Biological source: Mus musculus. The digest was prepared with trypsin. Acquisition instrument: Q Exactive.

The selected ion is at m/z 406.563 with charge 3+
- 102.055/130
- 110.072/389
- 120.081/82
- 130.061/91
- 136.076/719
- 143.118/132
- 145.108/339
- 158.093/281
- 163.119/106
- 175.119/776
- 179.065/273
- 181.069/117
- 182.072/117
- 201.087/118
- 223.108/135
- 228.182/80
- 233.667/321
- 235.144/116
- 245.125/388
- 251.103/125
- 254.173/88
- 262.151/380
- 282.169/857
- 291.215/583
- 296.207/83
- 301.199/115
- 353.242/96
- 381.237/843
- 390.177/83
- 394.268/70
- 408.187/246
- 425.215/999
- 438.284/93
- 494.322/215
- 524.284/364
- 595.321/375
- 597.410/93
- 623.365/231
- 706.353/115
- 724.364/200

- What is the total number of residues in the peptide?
  It has 9 residues.

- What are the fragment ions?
  y1 (175.119), y2 (262.151), y3 (425.215), y4 (524.284), y5 (595.321), y6 (724.364), b1 (282.169), b2 (381.237), b3 (494.322), b4 (623.365), y1-NH3 (158.093), y2-NH3 (245.125), y3-NH3 (408.187), y6-H2O (706.353), a1 (254.173), a2 (353.242), internal EA (201.087), internal YS-CO (223.108), internal YS (251.103), imm(E) (102.055), imm(H) (110.072), imm(Y) (136.076), intact tag (145.108)

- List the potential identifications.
  (itraq4)-HVIEAVYSR, 0.99

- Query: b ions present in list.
  b1, b2, b3 and b4.

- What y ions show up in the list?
  y1, y2, y3, y4, y5 and y6.

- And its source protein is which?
  Protein phosphatase 1B (Ppm1b, P36993), residues 361 to 369.